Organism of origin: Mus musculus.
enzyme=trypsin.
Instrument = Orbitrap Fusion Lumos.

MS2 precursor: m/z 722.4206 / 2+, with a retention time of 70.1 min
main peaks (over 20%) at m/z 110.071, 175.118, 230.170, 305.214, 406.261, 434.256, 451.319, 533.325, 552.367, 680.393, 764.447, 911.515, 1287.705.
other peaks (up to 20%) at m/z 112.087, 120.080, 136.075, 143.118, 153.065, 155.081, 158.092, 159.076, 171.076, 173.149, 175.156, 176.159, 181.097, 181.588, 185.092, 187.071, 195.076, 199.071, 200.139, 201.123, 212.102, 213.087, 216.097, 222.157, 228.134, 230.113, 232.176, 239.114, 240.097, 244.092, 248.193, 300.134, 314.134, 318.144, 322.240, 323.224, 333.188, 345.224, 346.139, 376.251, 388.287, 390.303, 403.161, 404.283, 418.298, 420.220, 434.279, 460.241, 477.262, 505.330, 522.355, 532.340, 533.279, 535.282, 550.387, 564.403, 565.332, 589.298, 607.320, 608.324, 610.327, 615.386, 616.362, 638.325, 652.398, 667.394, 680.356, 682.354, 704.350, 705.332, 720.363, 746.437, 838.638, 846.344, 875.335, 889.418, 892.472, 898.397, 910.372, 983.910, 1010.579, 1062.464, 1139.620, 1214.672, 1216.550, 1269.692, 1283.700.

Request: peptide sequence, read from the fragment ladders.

Neutral precursor mass: 1442.827 Da, from m/z 722.4206 at charge 2+.

Stepping through the y ions from the C-terminus, beginning from water plus a proton (19.018):
y1 451.319: +432.301 = K(+304.21)
y2 552.367: +101.048 = T
y3 667.394: +115.027 = D
y4 764.447: +97.053 = P
y5 911.515: +147.068 = F
y6 1010.579: +99.064 = V
Final y -> MH+: 433.25 = E with the terminal +304.21

b ladder as read from the N-terminus, with a proton (1.007) as the base:
b1 434.256: +433.249 = E with the terminal +304.21
b2 533.325: +99.069 = V
b3 680.393: +147.068 = F
b5 892.472: +212.079 = possibly D + P (order not shown)
Beyond the last b ion, up to the whole peptide (MH+, less water): 533.35 = possibly K(+304.21) + T (order not shown)

The peptide (+304.21)-EVFPDTK(+304.21) is the match, with a theoretical mass of 1442.827 Da.

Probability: 0.99
Peaks accounted for:
451.319,y1
552.367,y2
667.394,y3
764.447,y4
911.515,y5
1010.579,y6
434.256,b1
533.325,b2
680.393,b3
892.472,b5
746.437,y4-18
406.261,a1
505.330,a2
652.398,a3
185.092,int. PD-28
213.087,int. PD
314.134,int. PDT
120.080,imm F
305.214,whole tag